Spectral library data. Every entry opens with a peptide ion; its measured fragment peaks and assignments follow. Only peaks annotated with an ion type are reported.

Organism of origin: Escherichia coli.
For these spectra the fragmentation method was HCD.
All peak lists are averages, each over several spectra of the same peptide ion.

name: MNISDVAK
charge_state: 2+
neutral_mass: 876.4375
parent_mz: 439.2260
peakList:
  104.0532: 100  # immonium M
  129.1024: 43  # y1-18
  130.0864: 18  # y1-17
  147.1128: 31  # y1
  200.1392: 12  # y2-18
  201.1232: 9  # y2-17
  218.1500: 23  # y2
  228.1339: 7  # NI internal
  229.0641: 11  # b2-17
  246.0906: 32  # b2
  302.1335: 7  # SDV internal
  316.1497: 7  # ISD internal
  317.2187: 12  # y3
  430.1915: 6  # NISD internal
  432.2466: 9  # y4
  519.2775: 36  # y5
  632.3616: 29  # y6
  729.3773: 15  # y7-17
  746.4042: 29  # y7
Reliability: near certain, 99%